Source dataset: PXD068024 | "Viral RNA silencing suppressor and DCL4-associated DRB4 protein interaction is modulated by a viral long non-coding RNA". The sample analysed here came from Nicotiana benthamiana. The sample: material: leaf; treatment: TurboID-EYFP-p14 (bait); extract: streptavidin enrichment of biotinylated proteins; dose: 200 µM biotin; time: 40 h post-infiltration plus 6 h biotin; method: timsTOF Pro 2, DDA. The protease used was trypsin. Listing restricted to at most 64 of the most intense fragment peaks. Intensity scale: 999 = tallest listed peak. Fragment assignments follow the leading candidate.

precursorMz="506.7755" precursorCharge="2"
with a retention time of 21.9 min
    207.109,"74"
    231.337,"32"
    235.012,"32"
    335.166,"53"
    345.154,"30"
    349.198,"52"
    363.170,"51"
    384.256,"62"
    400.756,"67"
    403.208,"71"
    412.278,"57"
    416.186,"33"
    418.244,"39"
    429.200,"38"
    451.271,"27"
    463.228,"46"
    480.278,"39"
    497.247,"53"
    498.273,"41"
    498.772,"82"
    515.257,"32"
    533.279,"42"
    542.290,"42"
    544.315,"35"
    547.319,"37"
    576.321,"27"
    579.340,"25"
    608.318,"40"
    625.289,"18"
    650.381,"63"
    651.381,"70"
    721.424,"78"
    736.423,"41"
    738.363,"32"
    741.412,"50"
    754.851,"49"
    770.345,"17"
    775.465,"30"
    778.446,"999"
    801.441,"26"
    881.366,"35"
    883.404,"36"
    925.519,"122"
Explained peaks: y4 = 480.278; y5 = 579.340; y6 = 650.381; y7 = 721.424; y8 = 778.446; y9 = 925.519; b4 = 363.170; b6 = 533.279; b4-H2O = 345.154; b5-H2O = 416.186; b6-H2O = 515.257; a2 = 207.109; p-NH3 2+ = 498.273
ID: SFGAAVIYGK [secure]
Modifications: none
Formula: C48H73N11O13
Monoisotopic mass: 1011.5389 Da
Error: -2.5 ppm
Matched intensity: 56%
Backbone bonds with an ion: 6 of 9
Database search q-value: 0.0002
Neutral mass: 1011.536 Da